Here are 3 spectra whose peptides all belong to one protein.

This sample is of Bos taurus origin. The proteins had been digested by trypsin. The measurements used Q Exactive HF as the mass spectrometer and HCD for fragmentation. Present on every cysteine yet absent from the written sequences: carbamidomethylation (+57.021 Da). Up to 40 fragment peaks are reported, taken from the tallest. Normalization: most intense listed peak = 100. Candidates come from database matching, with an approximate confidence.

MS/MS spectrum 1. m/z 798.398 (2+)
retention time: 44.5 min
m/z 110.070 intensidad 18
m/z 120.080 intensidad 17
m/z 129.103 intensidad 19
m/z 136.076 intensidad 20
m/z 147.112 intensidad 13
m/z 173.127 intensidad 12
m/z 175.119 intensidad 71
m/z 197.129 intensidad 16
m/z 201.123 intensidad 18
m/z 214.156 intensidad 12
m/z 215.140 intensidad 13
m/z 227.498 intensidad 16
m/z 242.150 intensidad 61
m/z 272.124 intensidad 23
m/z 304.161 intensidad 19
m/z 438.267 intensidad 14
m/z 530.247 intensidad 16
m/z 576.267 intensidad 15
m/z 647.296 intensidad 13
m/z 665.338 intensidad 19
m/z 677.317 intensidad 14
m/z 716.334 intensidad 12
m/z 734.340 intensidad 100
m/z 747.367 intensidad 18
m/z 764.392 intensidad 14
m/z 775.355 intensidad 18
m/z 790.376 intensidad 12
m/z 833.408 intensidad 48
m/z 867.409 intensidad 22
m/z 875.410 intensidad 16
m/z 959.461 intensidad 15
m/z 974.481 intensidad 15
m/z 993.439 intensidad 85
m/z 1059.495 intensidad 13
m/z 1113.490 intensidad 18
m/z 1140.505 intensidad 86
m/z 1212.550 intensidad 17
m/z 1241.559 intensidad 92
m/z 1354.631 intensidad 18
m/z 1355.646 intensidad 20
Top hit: AGILTFCVGTSQADR
Conf.: 0.99
Peak assignments: 734.340 [y7], 1241.559 [y11], 1140.505 [y10], 993.439 [y9], 175.119 [y1], 242.150 [b3], 833.408 [y8], 1354.631 [y12], 120.080 [F immonium], 197.129 [internal LT-H2O], 576.267 [y5], 677.317 [y6], 438.267 [b5-H2O], 215.140 [internal LT], 716.334 [y7-H2O], 214.156 [a3]

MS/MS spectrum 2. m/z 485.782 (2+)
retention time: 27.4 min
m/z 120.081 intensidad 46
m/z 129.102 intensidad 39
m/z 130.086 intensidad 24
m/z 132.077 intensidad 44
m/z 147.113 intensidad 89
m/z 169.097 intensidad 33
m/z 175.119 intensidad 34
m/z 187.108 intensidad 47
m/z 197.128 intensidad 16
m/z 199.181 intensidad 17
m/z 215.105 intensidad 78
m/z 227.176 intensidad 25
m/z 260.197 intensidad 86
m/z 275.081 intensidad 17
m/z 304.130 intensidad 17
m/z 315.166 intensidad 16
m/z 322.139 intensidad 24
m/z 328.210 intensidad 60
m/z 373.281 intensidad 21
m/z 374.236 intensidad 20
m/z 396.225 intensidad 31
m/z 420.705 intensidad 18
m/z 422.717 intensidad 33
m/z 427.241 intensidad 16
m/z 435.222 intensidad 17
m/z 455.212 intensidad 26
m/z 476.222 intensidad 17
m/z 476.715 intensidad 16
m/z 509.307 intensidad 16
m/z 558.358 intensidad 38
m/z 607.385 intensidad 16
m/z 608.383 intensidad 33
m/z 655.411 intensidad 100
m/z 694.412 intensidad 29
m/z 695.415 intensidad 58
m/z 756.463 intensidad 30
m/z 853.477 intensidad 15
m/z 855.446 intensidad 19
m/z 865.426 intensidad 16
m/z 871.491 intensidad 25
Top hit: VDTPALNLK
Conf.: 0.99
Peak assignments: 655.411 [y6], 147.113 [y1], 260.197 [y2], 215.105 [b2], 328.210 [y6++], 187.108 [a2], 129.102 [y1-H2O], 558.358 [y5], 169.097 [internal PA], 396.225 [internal PALN], 756.463 [y7], 871.491 [y8], 130.086 [y1-NH3], 374.236 [y3], 509.307 [internal PALNL], 427.241 [y8-H2O++], 853.477 [y8-H2O]

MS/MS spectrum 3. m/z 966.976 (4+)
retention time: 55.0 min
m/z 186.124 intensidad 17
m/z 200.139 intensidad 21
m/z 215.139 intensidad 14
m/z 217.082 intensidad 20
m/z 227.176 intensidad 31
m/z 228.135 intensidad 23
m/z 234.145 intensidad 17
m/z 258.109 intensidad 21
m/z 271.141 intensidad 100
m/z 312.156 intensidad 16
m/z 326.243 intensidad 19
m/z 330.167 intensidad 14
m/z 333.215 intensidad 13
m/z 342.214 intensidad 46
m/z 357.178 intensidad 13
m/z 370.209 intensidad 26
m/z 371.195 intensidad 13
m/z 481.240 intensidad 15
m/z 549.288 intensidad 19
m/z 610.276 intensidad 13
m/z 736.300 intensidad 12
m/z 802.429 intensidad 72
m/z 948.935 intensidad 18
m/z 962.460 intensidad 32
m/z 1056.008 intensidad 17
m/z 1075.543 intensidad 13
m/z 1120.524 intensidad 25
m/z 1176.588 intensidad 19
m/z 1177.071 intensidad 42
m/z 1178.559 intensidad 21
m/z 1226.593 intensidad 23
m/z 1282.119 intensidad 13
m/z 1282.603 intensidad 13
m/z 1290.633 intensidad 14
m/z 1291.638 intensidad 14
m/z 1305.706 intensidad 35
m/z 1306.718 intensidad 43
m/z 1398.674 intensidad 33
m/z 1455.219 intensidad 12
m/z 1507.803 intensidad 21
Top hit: VGNVQELSELSEQVLETLHDAMHETLCPGVTDVSK
Conf.: 0.99
Peak assignments: 271.141 [b3], 802.429 [y8], 342.214 [a4], 1177.071 [y21++], 1398.674 [y25++], 962.460 [y9], 370.209 [b4], 1120.524 [y20++], 1226.593 [y22++], 228.135 [internal VQ], 258.109 [internal QE], 200.139 [internal VQ-CO], 217.082 [internal SE], 549.288 [y5], 1176.588 [y11], 948.935 [y17++], 234.145 [y2], 1056.008 [y19++], 312.156 [internal ELS-H2O], 481.240 [b5-NH3], 330.167 [internal ELS], 1290.633 [y23++], 215.139 [internal TL], 1075.543 [y10], 610.276 [b6-NH3], 1282.119 [y23-NH3++], 357.178 [internal VQE], 333.215 [y3], 371.195 [internal QEL], 1455.219 [y26++]

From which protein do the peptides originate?
Collagen alpha-3(VI) chain (COL6A3, E1BB91).